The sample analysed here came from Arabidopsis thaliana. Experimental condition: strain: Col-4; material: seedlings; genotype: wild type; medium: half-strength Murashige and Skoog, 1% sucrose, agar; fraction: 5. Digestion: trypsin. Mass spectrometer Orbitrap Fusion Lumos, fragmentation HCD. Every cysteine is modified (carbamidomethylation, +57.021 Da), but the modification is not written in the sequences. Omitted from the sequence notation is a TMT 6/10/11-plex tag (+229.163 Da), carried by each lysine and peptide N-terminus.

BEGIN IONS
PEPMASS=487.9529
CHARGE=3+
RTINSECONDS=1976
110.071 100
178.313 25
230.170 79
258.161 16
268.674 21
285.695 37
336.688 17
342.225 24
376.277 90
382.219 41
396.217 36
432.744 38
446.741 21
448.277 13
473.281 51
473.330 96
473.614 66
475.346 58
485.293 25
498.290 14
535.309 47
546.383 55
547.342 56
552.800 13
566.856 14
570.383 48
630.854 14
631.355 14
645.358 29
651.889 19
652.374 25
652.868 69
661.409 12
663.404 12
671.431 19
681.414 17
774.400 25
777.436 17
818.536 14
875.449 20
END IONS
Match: ERFETPPK (prob. 99%)
Modified residues: only the fixed ones
Molecular formula: C61[13C]8H110N14[15N]2O18
Calculated mass: 1460.8393 Da
Error: -1.7 ppm
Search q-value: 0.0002
Source protein: Ubiquinone biosynthesis monooxygenase COQ6, mitochondrial (COQ6, A0A5S9XFA2)
Residues: 359-366
Order not shown by the fragments: E1-R2, F3-E4
Peak assignments:
230.170,tag ion
258.161,b2++
285.695,y3++
376.277,y1+
396.217,b4++
446.741,b5++
473.330,y2+
498.290,b2-NH3+
570.383,y3+
645.358,b3-NH3+
671.431,y4+
774.400,b4-NH3+
875.449,b5-NH3+